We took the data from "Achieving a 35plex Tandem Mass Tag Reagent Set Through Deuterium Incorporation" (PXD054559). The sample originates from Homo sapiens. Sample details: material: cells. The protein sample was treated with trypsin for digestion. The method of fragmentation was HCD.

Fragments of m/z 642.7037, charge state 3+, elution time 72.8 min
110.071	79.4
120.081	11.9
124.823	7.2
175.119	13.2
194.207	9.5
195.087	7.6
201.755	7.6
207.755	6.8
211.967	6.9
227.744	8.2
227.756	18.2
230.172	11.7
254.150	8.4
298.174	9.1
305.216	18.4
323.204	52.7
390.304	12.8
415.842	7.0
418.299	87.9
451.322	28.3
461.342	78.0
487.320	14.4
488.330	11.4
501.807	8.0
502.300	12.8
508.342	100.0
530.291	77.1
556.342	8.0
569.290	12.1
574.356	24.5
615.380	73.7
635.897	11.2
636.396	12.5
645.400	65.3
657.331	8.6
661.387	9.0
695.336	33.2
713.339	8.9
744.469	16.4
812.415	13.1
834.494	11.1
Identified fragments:
451.322  y_1+ +K(tmtpro)
508.342  y_2+ +G
645.400  y_3+ +H
323.204  y_3++
744.469  y_4+ +V
635.897  y_10++
418.299  b_1+ +(tmtpro)-L
569.290  b_2+ +C(triox)
812.415  b_5+ +SGV
695.336  b_4-H2O+
390.304  a_1+
195.087  int HG
110.071  imm H
305.216  tag ion
636.396  y_10++ M+1
Putative peptide: (tmtpro)-LC(triox)SGVLGTVVHGK(tmtpro) [probable]
Modifications: a TMTpro tag on the N-terminus, trioxidation on C2 and a TMTpro tag on K13
Formula: C71[13C]14H146N18[15N]4O25S
Monoisotopic mass: 1925.0901 Da
Error: -0.4 ppm
Backbone bonds with an ion: 8 of 12
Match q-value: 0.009
Source protein: Mitochondrial carrier homolog 2 (MTCH2, Q9Y6C9)
Protein positions: 78-90
Taxon: Homo sapiens
Measured neutral mass: 1925.089 Da
Residues the ladder does not order: G4-V5, L6-V9